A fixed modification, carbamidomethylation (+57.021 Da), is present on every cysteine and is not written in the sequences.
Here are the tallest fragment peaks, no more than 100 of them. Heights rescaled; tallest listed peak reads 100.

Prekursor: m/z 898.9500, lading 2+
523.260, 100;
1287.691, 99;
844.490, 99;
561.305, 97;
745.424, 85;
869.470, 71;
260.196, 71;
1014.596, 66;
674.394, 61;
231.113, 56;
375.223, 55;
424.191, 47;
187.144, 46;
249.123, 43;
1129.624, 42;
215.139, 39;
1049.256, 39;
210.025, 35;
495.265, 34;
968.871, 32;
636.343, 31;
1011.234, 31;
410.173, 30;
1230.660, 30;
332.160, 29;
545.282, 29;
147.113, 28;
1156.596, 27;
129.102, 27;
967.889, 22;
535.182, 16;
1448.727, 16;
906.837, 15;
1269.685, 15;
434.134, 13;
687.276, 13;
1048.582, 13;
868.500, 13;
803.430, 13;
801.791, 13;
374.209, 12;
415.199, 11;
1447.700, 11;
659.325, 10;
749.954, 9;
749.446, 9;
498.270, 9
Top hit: FTTCGTDGIVALWDLK 0.99
Elemental formula: C81H125N19O25S
Precursor mass error: +2.2 ppm
From protein: Actin-related protein 2/3 complex subunit (arx-3, A0A3P6PCS5)
Taxon: Caenorhabditis elegans
Observed mass: 1795.885 Da
Order not shown by the fragments: F1-T2, T3-C4, G8-I9, A11-L12
Peak annotations: y1-18 = 129.10, y1 = 147.11, b2-18 = 231.11, b2 = 249.12, y2 = 260.20, b3-18 = 332.16, y3 = 375.22, internal LWD = 415.20, internal CGTD = 434.13, y4 = 561.31, y6 = 745.42, y7 = 844.49, y9 = 1014.60, y10 = 1129.62, y11 = 1230.66, y12-18 = 1269.69, y12 = 1287.69

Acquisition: The sample under study is from Caenorhabditis elegans. Sample conditions: material: whole worms; extract: tryptic digest of worm lysate. The sample was digested using trypsin. Measured on Q Exactive.